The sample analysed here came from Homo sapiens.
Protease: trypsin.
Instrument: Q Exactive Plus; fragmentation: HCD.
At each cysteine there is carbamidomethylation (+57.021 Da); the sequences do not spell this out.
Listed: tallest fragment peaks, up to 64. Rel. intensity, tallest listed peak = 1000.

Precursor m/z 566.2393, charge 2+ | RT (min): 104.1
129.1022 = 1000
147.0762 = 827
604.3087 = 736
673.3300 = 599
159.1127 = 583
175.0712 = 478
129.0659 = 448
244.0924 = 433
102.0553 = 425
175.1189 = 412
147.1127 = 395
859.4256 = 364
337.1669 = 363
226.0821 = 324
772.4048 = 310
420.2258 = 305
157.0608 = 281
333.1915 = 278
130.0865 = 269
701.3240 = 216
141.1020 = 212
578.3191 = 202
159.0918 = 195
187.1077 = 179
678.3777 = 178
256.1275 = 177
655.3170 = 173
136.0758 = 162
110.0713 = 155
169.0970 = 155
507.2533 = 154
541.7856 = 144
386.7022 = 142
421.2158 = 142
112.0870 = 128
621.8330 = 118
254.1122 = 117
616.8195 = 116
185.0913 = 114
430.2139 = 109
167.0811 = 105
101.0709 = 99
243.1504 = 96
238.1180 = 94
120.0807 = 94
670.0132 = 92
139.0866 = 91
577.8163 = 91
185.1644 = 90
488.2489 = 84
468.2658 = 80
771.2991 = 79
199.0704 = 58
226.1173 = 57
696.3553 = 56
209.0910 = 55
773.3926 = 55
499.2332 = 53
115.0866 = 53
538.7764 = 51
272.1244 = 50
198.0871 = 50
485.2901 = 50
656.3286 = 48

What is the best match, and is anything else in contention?
SSSVS[+79.9663]PSSWK
Estimated probability: 99%
Not ruled out: none in contention

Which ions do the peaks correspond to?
{"y1-H2O": 129.1022, "y1-NH3": 130.0865, "a2": 147.0762, "y1": 147.1127, "b2-H2O": 157.0608, "imm. W": 159.0918, "internal SV-CO": 159.1127, "internal PS-H2O": 167.0811, "internal SV-H2O": 169.0970, "b2": 175.0712, "internal PS": 185.0913, "internal SV": 187.1077, "b3-H2O": 244.0924, "internal PSS-H2O": 254.1122, "internal PSS": 272.1244, "y2": 333.1915, "y6-H3PO4++": 337.1669, "y7-H3PO4++": 386.7022, "y3": 420.2258, "y8-H3PO4++": 430.2139, "y4": 507.2533, "y5": 604.3087, "y6-H3PO4": 673.3300, "y6": 771.2991, "y7-H3PO4": 772.4048, "y8-H3PO4": 859.4256}

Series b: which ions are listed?
b2.

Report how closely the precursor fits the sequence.
The mass error is -0.4 ppm, as the calculated m/z is 566.2395.